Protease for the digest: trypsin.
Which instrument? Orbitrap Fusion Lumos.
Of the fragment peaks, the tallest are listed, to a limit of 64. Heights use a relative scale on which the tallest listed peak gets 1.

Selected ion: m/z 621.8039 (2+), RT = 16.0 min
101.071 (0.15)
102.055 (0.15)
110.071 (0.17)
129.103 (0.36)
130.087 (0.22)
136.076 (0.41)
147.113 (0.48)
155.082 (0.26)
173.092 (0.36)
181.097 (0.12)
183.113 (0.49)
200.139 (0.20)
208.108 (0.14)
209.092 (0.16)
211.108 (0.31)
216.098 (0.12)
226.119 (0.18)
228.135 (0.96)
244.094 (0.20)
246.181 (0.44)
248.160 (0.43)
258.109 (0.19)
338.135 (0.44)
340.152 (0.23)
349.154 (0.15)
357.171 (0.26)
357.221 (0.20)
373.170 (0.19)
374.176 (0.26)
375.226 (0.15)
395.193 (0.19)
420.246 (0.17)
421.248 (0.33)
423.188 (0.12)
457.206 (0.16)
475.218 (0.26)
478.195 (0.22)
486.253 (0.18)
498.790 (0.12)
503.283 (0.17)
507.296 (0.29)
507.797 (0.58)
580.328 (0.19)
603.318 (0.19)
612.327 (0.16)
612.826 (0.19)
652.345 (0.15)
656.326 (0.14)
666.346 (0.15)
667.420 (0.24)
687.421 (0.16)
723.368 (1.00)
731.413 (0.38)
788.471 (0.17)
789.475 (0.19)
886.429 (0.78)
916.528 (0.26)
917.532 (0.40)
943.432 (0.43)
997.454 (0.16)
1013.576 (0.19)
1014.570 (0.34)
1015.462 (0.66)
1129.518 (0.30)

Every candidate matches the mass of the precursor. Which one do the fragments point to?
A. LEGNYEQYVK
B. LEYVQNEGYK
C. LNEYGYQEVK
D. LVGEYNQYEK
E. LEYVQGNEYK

Answer: C (LNEYGYQEVK).

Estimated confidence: very strong
Annotation: 101.071 is imm. Q | 102.055 is imm. E | 129.103 is y1-H2O | 130.087 is y1-NH3 | 136.076 is imm. Y | 147.113 is y1 | 200.139 is a2 | 211.108 is b2-NH3 | 228.135 is b2 | 246.181 is y2 | 340.152 is b3-NH3 | 375.226 is y3 | 478.195 is int. GYQE | 486.253 is y4-NH3 | 503.283 is y4 | 666.346 is y5 | 723.368 is y6 | 886.429 is y7 | 997.454 is y8-H2O | 1129.518 is y9